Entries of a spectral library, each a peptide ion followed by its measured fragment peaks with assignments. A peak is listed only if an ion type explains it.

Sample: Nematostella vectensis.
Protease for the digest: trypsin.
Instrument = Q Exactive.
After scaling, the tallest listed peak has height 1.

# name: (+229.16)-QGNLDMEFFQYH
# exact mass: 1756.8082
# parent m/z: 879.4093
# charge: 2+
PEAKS
101.071,0.078 (imm(Q))
102.055,0.055 (imm(E))
104.053,0.081 (imm(M))
110.071,0.464 (imm(H))
120.080,0.597 (imm(F))
136.075,0.128 (imm(Y))
156.076,1.000 (y1)
230.169,0.095 (whole tag)
247.074,0.011 (int. DM)
261.089,0.044 (int. ME)
267.148,0.036 (int. FF-CO)
276.133,0.058 (int. FQ)
295.143,0.023 (int. FF)
301.128,0.119 (y2-H2O)
319.138,0.264 (y2)
330.232,0.038 (a1)
358.227,0.102 (b1)
376.115,0.019 (int. DME)
415.248,0.032 (b2)
423.201,0.016 (int. FFQ)
429.186,0.035 (y3-H2O)
430.170,0.081 (y3-NH3)
447.196,0.023 (y3)
501.296,0.013 (a3)
529.290,0.096 (b3)
594.265,0.019 (y4)
614.379,0.041 (a4)
642.374,0.077 (b4)
740.375,0.019 (b5-NH3)
741.331,0.014 (y5)
757.400,0.440 (b5)
860.446,0.018 (a6)
888.440,0.174 (b6)
989.487,0.088 (a7)
999.474,0.018 (b7-H2O)
1000.454,0.022 (b7-NH3)
1017.482,0.495 (b7)
1136.555,0.089 (a8)
1146.536,0.013 (b8-H2O)
1164.550,0.280 (b8)
1283.622,0.064 (a9)
1311.617,0.130 (b9)
1411.679,0.024 (a10)
1439.676,0.098 (b10)
1602.736,0.014 (b11)
//
How sure: 99%